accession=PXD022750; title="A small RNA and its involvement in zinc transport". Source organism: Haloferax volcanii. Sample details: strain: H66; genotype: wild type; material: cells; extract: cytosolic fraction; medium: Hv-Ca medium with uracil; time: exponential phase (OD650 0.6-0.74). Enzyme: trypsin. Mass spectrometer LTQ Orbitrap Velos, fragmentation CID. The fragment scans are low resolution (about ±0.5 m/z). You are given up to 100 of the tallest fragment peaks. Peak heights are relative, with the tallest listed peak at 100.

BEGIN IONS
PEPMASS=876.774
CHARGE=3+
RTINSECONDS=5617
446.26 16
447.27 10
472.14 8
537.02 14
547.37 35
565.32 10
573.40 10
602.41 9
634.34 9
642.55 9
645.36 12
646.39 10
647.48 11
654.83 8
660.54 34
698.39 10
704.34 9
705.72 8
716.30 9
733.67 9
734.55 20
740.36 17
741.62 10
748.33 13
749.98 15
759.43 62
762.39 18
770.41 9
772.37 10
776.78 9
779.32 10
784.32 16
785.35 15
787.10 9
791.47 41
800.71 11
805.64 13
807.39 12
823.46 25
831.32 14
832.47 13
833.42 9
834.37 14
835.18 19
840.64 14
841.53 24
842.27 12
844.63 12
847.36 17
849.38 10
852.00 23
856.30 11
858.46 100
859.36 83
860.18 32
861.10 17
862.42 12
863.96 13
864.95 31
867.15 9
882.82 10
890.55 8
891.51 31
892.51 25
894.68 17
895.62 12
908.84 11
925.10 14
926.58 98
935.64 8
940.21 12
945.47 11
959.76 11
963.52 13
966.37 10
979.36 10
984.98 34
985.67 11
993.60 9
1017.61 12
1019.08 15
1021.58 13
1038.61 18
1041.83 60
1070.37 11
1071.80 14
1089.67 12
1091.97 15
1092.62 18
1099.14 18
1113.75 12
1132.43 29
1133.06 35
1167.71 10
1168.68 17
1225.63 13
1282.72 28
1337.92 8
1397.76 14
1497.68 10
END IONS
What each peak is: 446.26 is y4; 547.37 is y5 +T; 660.54 is y6 +L; 759.43 is y7 +V; 858.46 is y8 +V; 959.76 is y9 +T; 762.39 is b7; 891.51 is b8 +E; 1038.61 is b9 +F; 1167.71 is b10 +E; 1497.68 is b14; 935.64 is b18(2+); 984.98 is b19(2+) +V; 1041.83 is b20(2+) +L; 1113.75 is y11-H2O; 926.58 is b18-H2O(2+)
Candidate: FADVTDLEFESGSVATTVVLTVDGR
Confidence: very likely
Matched intensity: 31%
Cleavages seen: 11 of 24
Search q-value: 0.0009
Precursor neutral mass: 2627.300 Da